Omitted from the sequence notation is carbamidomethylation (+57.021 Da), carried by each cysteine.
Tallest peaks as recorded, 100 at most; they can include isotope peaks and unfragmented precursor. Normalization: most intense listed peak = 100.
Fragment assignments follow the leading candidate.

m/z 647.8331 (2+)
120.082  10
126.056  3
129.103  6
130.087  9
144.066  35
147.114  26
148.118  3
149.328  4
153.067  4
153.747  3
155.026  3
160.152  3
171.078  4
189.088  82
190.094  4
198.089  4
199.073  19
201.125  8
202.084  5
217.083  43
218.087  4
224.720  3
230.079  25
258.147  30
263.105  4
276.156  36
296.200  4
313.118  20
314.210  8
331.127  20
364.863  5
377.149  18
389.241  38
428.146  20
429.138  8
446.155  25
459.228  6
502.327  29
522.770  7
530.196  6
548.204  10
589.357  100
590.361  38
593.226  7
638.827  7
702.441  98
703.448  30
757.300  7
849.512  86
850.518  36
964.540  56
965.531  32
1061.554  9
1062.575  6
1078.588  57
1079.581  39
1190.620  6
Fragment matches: 147.114 y1; 276.156 y2; 389.241 y3; 502.327 y4; 589.357 y5; 702.441 y6; 849.512 y7; 964.540 y8; 1078.588 y9; 217.083 b2; 331.127 b3; 446.155 b4; 593.226 b5; 129.103 y1-H2O; 130.087 y1-NH3; 258.147 y2-H2O; 1061.554 y9-NH3; 199.073 b2-H2O; 313.118 b3-H2O; 428.146 b4-H2O; 189.088 a2; 638.827 parent-H2O++; 201.125 int LS; 202.084 int ND-CO; 230.079 int ND; 263.105 int DF; 296.200 int LSL-H2O; 314.210 int LSL; 377.149 int NDF; 120.082 immonium F; 148.118 y1 isotope; 218.087 b2 isotope; 590.361 y5 isotope; 703.448 y6 isotope; 850.518 y7 isotope
Candidate peptides:
#1 N[Deamidated]TNDFLSLLEK (very high)
Molecular formula: C57H91N13O21
Theoretical neutral mass: 1293.6452 Da
Precursor error: +4.9 ppm
Backbone bonds with an ion: 9 of 10
Organism: Homo sapiens

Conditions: The sample material stems from Homo sapiens. Fragmentation by HCD.